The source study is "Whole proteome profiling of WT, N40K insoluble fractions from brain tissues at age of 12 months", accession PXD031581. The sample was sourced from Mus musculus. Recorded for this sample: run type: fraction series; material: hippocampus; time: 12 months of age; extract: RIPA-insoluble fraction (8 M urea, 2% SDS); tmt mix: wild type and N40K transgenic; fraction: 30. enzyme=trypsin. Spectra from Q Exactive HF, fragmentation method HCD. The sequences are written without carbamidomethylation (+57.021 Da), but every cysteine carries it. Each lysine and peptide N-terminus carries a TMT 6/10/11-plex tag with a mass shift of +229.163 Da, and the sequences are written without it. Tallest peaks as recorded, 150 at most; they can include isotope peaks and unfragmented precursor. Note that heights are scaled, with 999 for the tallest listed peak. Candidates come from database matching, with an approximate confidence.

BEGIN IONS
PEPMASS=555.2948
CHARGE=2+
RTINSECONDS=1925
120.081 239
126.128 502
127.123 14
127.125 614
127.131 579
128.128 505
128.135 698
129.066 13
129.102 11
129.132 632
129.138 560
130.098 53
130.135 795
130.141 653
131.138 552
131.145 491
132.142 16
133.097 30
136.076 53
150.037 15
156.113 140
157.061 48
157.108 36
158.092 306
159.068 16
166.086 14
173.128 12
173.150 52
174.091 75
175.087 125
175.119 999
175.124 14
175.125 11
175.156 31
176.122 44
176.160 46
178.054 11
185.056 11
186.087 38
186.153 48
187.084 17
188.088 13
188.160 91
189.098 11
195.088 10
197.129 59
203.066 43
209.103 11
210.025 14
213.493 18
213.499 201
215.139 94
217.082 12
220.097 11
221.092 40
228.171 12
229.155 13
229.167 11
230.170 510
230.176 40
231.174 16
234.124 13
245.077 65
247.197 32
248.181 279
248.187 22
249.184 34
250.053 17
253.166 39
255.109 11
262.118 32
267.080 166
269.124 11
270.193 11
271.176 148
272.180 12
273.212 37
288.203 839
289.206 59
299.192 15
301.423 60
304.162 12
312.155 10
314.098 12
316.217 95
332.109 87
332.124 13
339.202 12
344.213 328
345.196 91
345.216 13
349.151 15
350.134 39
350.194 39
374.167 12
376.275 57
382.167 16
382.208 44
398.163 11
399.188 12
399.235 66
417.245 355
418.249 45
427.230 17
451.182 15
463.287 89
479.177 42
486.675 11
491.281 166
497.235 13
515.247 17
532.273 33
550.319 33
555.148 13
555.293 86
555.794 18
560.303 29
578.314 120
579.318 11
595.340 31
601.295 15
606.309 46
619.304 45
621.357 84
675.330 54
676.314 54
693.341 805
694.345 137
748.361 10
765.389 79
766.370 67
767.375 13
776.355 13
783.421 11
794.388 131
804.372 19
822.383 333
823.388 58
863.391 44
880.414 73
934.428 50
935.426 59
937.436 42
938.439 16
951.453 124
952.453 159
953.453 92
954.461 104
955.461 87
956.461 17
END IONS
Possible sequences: {"NFSDEIR": "99%"}
Modifications: only the fixed ones
Elemental formula: C45[13C]4H77N12[15N]O16
Calculated mass: 1108.5716 Da
Mass error: +3.1 ppm
Explained intensity: 78%
Bond coverage: 6 of 6
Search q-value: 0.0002
Protein's organism: Mus musculus
Measured neutral mass: 1108.575 Da
Matched peaks: 175.119 (y1), 288.203 (y2), 417.245 (y3), 532.273 (y4), 619.304 (y5), 766.370 (y6), 344.213 (b1), 491.281 (b2), 578.314 (b3), 693.341 (b4), 822.383 (b5), 157.108 (y1-H2O), 158.092 (y1-NH3), 270.193 (y2-H2O), 271.176 (y2-NH3), 399.235 (y3-H2O), 515.247 (y4-NH3), 601.295 (y5-H2O), 748.361 (y6-H2O), 560.303 (b3-H2O), 675.330 (b4-H2O), 676.314 (b4-NH3), 804.372 (b5-H2O), 316.217 (a1), 463.287 (a2), 550.319 (a3), 794.388 (a5), 555.293 (p++), 185.056 (int SD-H2O), 203.066 (int SD), 217.082 (int DE-CO), 245.077 (int DE), 314.098 (int SDE-H2O), 332.109 (int SDE), 332.124 (int FSD-H2O), 350.134 (int FSD), 479.177 (int FSDE), 120.081 (immonium F), 230.170 (intact tag), 126.128 (reporter), 127.123 (reporter), 127.125 (reporter), 127.131 (reporter), 128.128 (reporter), 128.135 (reporter), 129.132 (reporter), 129.138 (reporter), 130.135 (reporter), 130.141 (reporter), 131.138 (reporter), 131.145 (reporter), 132.142 (reporter isotope), 231.174 (intact tag isotope), 272.180 (y2-NH3 isotope), 289.206 (y2 isotope), 345.216 (b1 isotope), 418.249 (y3 isotope), 555.794 (p++ isotope), 579.318 (b3 isotope), 694.345 (b4 isotope), 767.375 (y6 isotope), 823.388 (b5 isotope)